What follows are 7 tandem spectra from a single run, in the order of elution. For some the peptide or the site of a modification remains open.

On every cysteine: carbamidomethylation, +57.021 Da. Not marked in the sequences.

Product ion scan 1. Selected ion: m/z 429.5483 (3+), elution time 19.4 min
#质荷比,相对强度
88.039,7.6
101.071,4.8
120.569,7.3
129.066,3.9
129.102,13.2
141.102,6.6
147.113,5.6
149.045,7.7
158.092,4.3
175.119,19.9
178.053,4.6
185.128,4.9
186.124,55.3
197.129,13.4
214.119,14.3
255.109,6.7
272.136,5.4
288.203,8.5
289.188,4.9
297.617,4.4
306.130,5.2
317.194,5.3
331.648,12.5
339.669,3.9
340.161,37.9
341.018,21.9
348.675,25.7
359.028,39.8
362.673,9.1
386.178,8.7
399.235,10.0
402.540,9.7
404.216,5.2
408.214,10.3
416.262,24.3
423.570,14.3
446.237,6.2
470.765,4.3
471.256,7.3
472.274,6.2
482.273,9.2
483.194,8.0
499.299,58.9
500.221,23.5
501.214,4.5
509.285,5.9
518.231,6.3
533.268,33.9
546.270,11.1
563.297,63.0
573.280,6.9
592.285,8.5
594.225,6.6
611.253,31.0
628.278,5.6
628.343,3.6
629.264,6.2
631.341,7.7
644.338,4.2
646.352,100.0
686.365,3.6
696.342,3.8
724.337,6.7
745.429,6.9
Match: DRNNQ[Ammonia-loss]IM[Oxidation]QLR (prob. 0.65); alternatively DRNN[Ammonia-loss]QIM[Oxidation]QLR (prob. 0.10)
Observed mass: 1285.623 Da
Peak labels (first sequence): a_1 88.039, immonium Q 101.071, y_1-NH3 158.092, y_1 175.119, b_2-NH3 255.109, b_2 272.136, y_2 288.203, b_5-NH3++ 297.617, b_5++ 306.130, b_6++ 362.673, b_3 386.178, y_3-NH3 399.235, parent-CH4SO+++ 408.214, y_3 416.262, b_4-NH3 483.194, y_4-CH4SO 499.299, b_4 500.221, y_4-NH3 546.270, y_4 563.297, b_5-NH3 594.225, b_5 611.253, a_6 696.342, b_6 724.337

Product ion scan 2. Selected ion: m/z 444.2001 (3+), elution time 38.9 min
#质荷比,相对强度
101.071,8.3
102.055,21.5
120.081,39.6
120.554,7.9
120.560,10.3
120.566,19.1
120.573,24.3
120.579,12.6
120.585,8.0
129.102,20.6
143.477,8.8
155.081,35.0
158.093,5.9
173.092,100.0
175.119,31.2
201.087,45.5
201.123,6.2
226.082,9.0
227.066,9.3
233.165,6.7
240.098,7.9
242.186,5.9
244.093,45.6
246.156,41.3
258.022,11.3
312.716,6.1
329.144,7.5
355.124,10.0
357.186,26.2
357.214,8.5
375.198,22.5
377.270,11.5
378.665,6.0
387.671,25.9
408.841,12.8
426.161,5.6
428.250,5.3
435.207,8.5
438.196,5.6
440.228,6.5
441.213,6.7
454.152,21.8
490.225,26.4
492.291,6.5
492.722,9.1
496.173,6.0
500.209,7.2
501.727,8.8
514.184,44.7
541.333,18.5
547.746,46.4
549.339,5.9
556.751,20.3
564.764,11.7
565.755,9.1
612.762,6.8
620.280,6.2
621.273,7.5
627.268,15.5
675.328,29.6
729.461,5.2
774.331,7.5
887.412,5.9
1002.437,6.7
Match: AEQDLFIDEAR and an aluminium ion in place of three protons (+23.958 Da), position not fixed by the fragments (prob. 0.90)
From protein: Condensin complex subunit dpy-26 (dpy-26, G5EGE9); Observed mass: 1329.578 Da
Peak labels: immonium Q 101.071, immonium E 102.055, immonium F 120.081, y_1-NH3 158.093, a_2 173.092, y_1 175.119, b_2 201.087, int QD 244.093, y_2 246.156, b_3 329.144, y_3-H2O 357.186, y_3 375.198, y_6-H2O++ 378.665, y_6++ 387.671, b_4-H2O 426.161, y_7-H2O++ 435.207, parent-H2O+++ 438.196, y_8-H2O++ 492.722, y_4-H2O 496.173, y_8++ 501.727, y_4 514.184, y_9-H2O++ 556.751, y_9++ 565.755, y_10-H2O++ 621.273, y_5 627.268, y_6 774.331, y_7 887.412, y_8 1002.437

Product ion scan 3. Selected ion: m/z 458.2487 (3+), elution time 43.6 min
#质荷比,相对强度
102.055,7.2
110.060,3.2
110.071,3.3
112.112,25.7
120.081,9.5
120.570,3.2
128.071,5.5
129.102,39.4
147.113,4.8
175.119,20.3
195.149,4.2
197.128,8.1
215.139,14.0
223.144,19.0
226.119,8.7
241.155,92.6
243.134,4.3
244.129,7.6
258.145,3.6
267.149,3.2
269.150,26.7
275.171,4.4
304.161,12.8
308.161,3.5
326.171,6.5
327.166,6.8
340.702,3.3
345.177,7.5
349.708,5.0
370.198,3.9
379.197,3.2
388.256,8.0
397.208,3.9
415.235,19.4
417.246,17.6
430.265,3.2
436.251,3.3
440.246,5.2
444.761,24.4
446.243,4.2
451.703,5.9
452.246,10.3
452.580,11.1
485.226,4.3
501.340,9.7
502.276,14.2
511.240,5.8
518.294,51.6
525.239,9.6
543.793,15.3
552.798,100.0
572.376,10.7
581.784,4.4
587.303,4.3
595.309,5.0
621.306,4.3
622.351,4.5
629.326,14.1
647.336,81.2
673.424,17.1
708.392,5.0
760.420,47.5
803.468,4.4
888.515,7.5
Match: [Delta:H(2)C(2)]-ELTDKIETLER (prob. 0.80)
Observed mass: 1371.724 Da
Peak labels: immonium E 102.055, a_1 128.071, y_1 175.119, int LT-H2O 197.128, int LT 215.139, a_2 241.155, int IE 243.134, int DK 244.129, b_2 269.150, y_2 304.161, int TDK-H2O 327.166, int TDK 345.177, b_3 370.198, y_3 417.246, y_7-NH3++ 436.251, y_7++ 444.761, parent-H2O+++ 452.246, parent-H2O+++ isotope 452.580, b_4 485.226, y_8++ 502.276, y_4 518.294, y_9-H2O++ 543.793, y_9++ 552.798, b_5-H2O 595.309, y_5-H2O 629.326, y_5 647.336, b_6-H2O 708.392, y_6 760.420, y_7 888.515

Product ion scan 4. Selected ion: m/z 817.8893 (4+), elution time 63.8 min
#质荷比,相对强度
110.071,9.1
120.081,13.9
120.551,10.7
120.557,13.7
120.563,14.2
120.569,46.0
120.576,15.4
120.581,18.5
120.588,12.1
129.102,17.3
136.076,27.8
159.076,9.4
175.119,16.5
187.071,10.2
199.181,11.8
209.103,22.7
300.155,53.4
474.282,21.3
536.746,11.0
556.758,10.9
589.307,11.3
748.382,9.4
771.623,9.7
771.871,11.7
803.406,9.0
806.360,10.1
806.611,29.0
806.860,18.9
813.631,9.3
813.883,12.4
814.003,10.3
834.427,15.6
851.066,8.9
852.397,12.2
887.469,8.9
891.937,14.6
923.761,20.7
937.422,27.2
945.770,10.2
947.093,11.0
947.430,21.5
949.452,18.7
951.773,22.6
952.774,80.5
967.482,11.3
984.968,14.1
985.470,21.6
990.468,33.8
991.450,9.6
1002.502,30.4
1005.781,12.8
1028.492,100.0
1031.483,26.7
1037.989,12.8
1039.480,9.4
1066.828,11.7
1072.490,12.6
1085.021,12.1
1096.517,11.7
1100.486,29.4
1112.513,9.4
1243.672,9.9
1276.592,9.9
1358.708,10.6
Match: ADLLSDVSNYISADDTAHDLKDANIDWLR plus a sodium ion in place of a proton (+21.982 Da), site not determined (prob. 0.90)
From protein: Condensin complex subunit dpy-26 (dpy-26, G5EGE9); Observed mass: 3267.528 Da
Peak labels: immonium H 110.071, immonium Y 136.076, a_2 159.076, y_1 175.119, b_2 187.071, int AH 209.103, b_3 300.155, y_3 474.282, y_4 589.307, y_12++ 748.382, parent-NH3++++ 813.631, parent-NH3++++ isotope 813.883, y_14++ 834.427, y_7 887.469, y_15++ 891.937, y_24+++ 923.761, b_9 937.422, y_16++ 949.452, y_25+++ 952.774, y_17++ 984.968, y_8-NH3 985.470, y_26+++ 990.468, y_8 1002.502, y_18++ 1028.492, a_10 1072.490, y_19++ 1085.021, b_10 1100.486, y_10 1243.672, y_11 1358.708

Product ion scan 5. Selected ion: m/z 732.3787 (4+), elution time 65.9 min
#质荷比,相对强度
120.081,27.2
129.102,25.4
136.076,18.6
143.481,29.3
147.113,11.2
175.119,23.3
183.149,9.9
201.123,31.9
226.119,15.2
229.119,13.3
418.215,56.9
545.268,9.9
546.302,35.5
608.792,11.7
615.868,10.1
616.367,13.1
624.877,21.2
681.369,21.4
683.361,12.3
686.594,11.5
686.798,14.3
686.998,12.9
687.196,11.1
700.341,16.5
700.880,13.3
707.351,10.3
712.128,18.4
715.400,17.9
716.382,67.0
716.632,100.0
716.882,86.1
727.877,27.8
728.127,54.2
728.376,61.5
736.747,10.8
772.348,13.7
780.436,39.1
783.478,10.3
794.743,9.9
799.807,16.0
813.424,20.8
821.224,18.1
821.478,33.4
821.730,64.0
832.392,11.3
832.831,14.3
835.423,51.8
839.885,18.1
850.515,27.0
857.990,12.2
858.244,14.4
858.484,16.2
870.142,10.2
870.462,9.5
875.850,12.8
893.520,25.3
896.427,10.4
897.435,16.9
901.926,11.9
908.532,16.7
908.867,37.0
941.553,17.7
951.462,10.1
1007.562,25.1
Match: RPIEANVINKLWM[Dioxidation]IALDM[Oxidation]SHGINSR (prob. 0.25); alternatively RPIEANVINKLW[Dioxidation]MIALDM[Oxidation]SHGINSR (prob. 0.15)
Observed mass: 2925.486 Da
Peak labels (first sequence): y_1 175.119, y_5 546.302, y_11++ 608.792, b_11-H2O++ 615.868, b_11-NH3++ 616.367, b_11++ 624.877, b_6 681.369, y_6 683.361, parent-CH4SO++++ 716.382, parent-CH4SO++++ isotope 716.632, parent-CH4SO++++ 2nd isotope 716.882, parent-H2O++++ 727.877, parent-NH3++++ 728.127, parent-NH3++++ isotope 728.376, b_7 780.436, b_21+++ 813.424, y_14++ 839.885, b_8 893.520, y_15++ 896.427, y_16-H2O++ 951.462, b_9 1007.562

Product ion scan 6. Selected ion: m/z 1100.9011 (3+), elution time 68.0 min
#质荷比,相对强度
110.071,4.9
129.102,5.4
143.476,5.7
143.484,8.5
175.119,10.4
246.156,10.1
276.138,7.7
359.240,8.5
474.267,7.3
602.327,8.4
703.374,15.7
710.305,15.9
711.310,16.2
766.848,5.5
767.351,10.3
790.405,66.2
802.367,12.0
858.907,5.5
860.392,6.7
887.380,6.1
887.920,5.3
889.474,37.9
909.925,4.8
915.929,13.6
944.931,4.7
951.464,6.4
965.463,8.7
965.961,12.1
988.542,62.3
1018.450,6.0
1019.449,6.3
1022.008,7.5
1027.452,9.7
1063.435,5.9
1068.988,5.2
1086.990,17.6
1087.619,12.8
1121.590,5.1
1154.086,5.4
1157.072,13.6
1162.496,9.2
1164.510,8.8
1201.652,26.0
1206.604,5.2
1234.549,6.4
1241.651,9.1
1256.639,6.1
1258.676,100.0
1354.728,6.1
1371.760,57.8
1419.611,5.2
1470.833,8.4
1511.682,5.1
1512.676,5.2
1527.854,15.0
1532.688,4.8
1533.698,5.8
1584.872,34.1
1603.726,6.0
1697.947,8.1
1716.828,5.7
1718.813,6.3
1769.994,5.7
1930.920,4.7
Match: MKPGCE[Methyl]QFAVAADIALGGVLGNVVVSTQDIAR (prob. 0.50); alternatively MK[Methyl]PGCEQFAVAADIALGGVLGNVVVSTQDIAR (prob. 0.25); alternatively MKPGCEQFAVAAD[Methyl]IALGGVLGNVVVSTQDIAR (prob. 0.05)
From protein: Mitotic chromosome and X-chromosome-associated protein mix-1 (mix-1, Q09591); Observed mass: 3299.681 Da
Peak labels (first sequence): y_1 175.119, y_2 246.156, y_3 359.240, y_4 474.267, y_5 602.327, y_6 703.374, y_7 790.405, y_8 889.474, y_9 988.542, y_10 1087.619, y_11 1201.652, y_12-NH3 1241.651, y_12 1258.676, y_13-NH3 1354.728, y_13 1371.760, y_14 1470.833, y_15 1527.854, y_16 1584.872, y_17 1697.947

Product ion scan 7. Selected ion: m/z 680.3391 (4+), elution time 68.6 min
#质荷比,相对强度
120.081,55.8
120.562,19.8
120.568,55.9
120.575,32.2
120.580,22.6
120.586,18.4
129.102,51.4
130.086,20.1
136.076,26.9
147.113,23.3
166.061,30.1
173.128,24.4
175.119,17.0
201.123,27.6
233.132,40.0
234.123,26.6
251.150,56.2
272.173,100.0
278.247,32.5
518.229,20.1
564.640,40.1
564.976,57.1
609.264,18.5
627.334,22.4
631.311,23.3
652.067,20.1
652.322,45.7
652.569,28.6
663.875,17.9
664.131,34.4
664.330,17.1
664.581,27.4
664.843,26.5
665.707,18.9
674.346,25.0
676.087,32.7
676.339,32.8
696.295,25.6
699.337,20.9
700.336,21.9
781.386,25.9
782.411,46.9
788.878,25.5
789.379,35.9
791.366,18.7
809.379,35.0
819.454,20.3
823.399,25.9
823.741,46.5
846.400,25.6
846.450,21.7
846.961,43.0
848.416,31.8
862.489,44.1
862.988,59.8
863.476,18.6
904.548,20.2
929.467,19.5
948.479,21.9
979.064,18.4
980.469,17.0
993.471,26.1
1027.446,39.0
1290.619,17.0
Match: IHQDDSLW[Dioxidation]KSIEKLFFYEIM[Oxidation]K (prob. 0.90)
Modifications: dioxidation on W8 and oxidation on M20; Matched intensity: 44%; From protein: Condensin complex subunit 1 (dpy-28, Q9U2M1); Observed mass: 2717.327 Da
Peak labels: immonium F 120.081, y_1-H2O 129.102, y_1-NH3 130.086, immonium Y 136.076, y_1 147.113, b_2 251.150, y_13+++ 564.640, y_13+++ isotope 564.976, b_5 609.264, y_20++++ 652.067, y_20++++ isotope 652.322, y_20++++ 2nd isotope 652.569, parent-NH3++++ 676.087, parent-NH3++++ isotope 676.339, b_6 696.295, y_5 699.337, a_7 781.386, y_12++ 782.411, b_7-H2O 791.366, b_7 809.379, y_19+++ 823.399, y_19+++ isotope 823.741, y_6 846.400, y_13++ 846.450, y_7 993.471, b_8 1027.446

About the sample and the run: The origin of the sample is Caenorhabditis elegans. Sample conditions: treatment: BS3 cross-linking; dose: 0.5 mM BS3; extract: in-gel trypsin digest of cross-linked bands. Protein cleavage by trypsin. Which instrument? Orbitrap Ascend.